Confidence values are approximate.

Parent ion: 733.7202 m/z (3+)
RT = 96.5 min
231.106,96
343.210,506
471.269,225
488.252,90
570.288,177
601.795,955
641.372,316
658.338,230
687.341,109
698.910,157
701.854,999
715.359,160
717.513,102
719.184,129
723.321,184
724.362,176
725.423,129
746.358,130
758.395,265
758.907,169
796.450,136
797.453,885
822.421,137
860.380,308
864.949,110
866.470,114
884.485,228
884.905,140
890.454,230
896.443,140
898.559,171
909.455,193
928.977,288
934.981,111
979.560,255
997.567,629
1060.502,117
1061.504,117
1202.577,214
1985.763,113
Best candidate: SQVQQLISLPM(ox)WMGLQPAR 45%; else SQVQQLISLPMWM(ox)GLQPAR 45%
From protein: RNA helicase aquarius (Aqr, Q8CFQ3) | Species: Mus musculus | Measured neutral mass: 2198.139 Da
Interpreted peaks (best match):
y3 343.21
y4 471.27
y10 2+ 601.80
y6 641.37
y11 2+ 658.34
y12 2+ 701.85
y13 2+ 758.40
b7 797.45
b8-H2O 866.47
b8 884.49
b9-H2O 979.56
b9 997.57
y10 1202.58

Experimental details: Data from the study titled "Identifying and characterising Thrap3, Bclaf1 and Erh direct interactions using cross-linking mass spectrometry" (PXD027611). Sample organism: Mus musculus. Experimental condition: strain: mouse embryonic stem cells; material: nuclear extract; treatment: DSSO cross-linking; extract: anti-ARID1A immunoprecipitation, high-pH reversed-phase fractionated. Digest: trypsin. MS instrument: Orbitrap Fusion Lumos | fragmentation: CID.